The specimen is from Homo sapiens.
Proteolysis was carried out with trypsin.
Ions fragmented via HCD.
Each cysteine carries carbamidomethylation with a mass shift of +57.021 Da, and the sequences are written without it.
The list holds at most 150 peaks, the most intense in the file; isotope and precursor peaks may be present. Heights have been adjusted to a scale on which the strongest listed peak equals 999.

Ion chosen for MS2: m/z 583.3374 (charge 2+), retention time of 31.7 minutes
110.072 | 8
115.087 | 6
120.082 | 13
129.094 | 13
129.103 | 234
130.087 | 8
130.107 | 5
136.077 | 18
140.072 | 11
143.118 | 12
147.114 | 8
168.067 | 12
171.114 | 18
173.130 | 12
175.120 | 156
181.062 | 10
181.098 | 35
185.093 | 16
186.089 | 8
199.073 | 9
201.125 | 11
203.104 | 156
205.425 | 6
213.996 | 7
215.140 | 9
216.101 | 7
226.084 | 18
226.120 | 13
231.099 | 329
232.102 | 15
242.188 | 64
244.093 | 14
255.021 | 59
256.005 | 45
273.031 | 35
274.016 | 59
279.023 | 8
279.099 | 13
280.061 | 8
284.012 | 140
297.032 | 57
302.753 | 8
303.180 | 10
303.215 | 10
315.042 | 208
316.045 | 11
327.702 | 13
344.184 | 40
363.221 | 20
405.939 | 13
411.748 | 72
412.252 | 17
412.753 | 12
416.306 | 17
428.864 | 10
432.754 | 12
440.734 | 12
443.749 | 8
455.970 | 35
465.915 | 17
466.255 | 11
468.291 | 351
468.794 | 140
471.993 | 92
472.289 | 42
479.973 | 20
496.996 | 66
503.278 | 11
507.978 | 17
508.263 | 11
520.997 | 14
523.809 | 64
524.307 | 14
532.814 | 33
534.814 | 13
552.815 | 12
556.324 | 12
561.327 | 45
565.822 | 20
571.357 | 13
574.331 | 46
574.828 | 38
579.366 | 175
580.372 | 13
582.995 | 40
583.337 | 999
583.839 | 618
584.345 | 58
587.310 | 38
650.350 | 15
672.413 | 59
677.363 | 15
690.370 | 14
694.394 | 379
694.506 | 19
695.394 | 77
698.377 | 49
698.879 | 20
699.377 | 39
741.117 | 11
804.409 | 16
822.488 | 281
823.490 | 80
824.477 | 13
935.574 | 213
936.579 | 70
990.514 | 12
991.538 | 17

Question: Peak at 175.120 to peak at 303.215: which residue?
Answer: The spacing of 128.095 matches lysine (K), whose residue mass is 128.095.

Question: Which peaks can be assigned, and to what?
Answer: 175.120 y1 +R; 303.215 y2 +K; 416.306 y3 +L; 579.366 y4 +Y; 694.394 y5 +D; 822.488 y6 +K; 411.748 y6^2+; 935.574 y7 +L; 468.291 y7^2+; 532.814 y8^2+ +E; 231.099 b2 +TE; 344.184 b3 +L; 587.310 b5 +KD; 677.363 y5-NH3; 523.809 y8-H2O^2+; 203.104 a2; 574.331 p-H2O^2+; 583.337 p^2+; 242.188 internal LK; 279.099 internal DY; 136.077 Imm-Y; 232.102 b2 M+1; 412.252 y6^2+ M+1; 412.753 y6^2+ M+2; 468.794 y7^2+ M+1; 524.307 y8-H2O^2+ M+1; 574.828 p-H2O^2+ M+1; 580.372 y4 M+1; 583.839 p^2+ M+1; 584.345 p^2+ M+2; 695.394 y5 M+1; 823.490 y6 M+1; 936.579 y7 M+1

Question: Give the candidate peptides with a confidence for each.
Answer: TELKDYLKR
Certainty: secure, 99%
Lower-ranked matches: none found

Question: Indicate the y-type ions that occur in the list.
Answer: y1, y2, y3, y4, y5, y6, y7 and y8.

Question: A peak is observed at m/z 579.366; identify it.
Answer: The ion y4 gives the peak at m/z 579.366; it corresponds to the last 4 residues (YLKR), charge 1+.

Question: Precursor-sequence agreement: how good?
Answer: Calculated m/z 583.3324 implies an error of +8.5 ppm.